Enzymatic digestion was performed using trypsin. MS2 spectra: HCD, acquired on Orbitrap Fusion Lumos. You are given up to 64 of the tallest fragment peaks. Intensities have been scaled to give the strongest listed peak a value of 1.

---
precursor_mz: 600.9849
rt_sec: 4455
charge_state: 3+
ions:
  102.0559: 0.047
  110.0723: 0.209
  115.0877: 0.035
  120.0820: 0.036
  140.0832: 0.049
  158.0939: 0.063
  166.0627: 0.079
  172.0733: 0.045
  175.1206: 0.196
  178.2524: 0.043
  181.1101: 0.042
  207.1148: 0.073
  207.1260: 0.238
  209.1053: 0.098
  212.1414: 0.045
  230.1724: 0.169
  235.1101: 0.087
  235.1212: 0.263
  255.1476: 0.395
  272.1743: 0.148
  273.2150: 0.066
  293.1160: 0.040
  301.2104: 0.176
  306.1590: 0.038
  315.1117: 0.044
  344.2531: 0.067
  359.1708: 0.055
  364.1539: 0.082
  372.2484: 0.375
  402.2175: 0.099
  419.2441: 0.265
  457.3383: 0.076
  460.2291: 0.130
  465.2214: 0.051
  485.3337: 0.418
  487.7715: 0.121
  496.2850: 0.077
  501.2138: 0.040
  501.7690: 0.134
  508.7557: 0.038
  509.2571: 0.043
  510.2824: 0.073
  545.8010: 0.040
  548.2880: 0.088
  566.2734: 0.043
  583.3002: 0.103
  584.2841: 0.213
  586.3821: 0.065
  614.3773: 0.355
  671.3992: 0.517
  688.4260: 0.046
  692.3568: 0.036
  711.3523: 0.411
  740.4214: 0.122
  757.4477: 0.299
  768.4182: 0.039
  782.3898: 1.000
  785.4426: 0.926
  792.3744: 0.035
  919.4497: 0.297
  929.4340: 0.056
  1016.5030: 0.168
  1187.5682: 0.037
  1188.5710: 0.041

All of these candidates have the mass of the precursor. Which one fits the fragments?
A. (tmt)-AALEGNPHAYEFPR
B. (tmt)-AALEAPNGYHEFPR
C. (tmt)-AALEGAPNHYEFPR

A, namely (tmt)-AALEGNPHAYEFPR. Matched b and y ion counts: 19 for A, 9 for B and 12 for C.

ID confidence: high, 99%
Interpreted peaks:
  175.1206 y1
  272.1743 y2
  419.2441 y3
  548.2880 y4
  711.3523 y5
  782.3898 y6
  919.4497 y7
  460.2291 y7(2+)
  1016.5030 y8
  508.7557 y8(2+)
  1187.5682 y10
  301.2104 b1
  372.2484 b2
  485.3337 b3
  614.3773 b4
  671.3992 b5
  785.4426 b6
  510.2824 b8(2+)
  545.8010 b9(2+)
  158.0939 y1-17
  255.1476 y2-17
  402.2175 y3-17
  768.4182 b6-17
  501.7690 b8-17(2+)
  273.2150 a1
  344.2531 a2
  457.3383 a3
  586.3821 a4
  757.4477 a6
  172.0733 internal GN
  181.1101 internal HA-28
  207.1148 internal AY-28
  207.1260 internal PH-28
  209.1053 internal HA
  235.1101 internal AY
  235.1212 internal PH
  293.1160 internal YE
  306.1590 internal PHA
  364.1539 internal AYE
  501.2138 internal HAYE
  102.0559 imm(E)
  110.0723 imm(H)
  120.0820 imm(F)
  230.1724 intact tag
  509.2571 y8(2+) iso1
  1188.5710 y10 iso1